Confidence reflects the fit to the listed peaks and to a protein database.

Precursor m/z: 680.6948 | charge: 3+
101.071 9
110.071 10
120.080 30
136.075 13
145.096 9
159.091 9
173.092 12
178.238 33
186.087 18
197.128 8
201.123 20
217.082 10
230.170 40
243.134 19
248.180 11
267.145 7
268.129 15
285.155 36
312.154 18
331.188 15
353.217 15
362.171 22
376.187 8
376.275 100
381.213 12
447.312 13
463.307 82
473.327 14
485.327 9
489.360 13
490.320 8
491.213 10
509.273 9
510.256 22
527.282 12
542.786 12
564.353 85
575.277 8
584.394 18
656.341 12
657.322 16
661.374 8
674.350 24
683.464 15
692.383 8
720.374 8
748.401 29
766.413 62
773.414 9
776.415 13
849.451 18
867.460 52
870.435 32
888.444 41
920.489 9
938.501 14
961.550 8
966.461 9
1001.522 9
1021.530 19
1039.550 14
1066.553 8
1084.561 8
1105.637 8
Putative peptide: QGVLEFVDITATSDTSK(+229.16)
Confidence in the match: high, 99%
PTMs: a TMT 6/10/11-plex tag on K17
Formula: C86[13C]4H147N20[15N]O32
Calculated monoisotopic mass: 2039.0626 Da
Error: +0.0 ppm
Explained intensity: 76%
From protein: Glutaredoxin-1 (GLRX, A0ABI7WSP4)
Protein positions: 40-56
Precursor neutral mass: 2039.063 Da
Order not shown by the fragments: Q1-G2, L4-E5, S13-D14
Peak labels: 101.07 is a1, 120.08 is imm(F), 145.10 is internal TA-28, 173.09 is internal TA, 186.09 is b2, 217.08 is internal DT, 230.17 is whole tag, 243.13 is internal LE, 267.15 is b3-18, 268.13 is b3-17, 285.16 is b3, 331.19 is y4-18^2, 362.17 is internal FVD, 376.19 is internal EFV, 376.28 is y1, 381.21 is b4-17, 463.31 is y2, 491.21 is internal EFVD, 509.27 is b5-18, 510.26 is b5-17, 527.28 is b5, 564.35 is y3, 656.34 is b6-18, 657.32 is b6-17, 661.37 is y4-18, 674.35 is b6, 748.40 is y5-18, 766.41 is y5, 773.41 is b7, 849.45 is y6-18, 867.46 is y6, 870.44 is b8-18, 888.44 is b8, 920.49 is y7-18, 938.50 is y7, 1001.52 is b9, 1021.53 is y8-18, 1039.55 is y8, 1084.56 is b10-18

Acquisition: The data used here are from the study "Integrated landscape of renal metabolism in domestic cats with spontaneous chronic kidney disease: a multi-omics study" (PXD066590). Sample from Felis catus. Sample details: material: kidney cortex. The digestion used trypsin. Acquisition instrument: Orbitrap Fusion Lumos.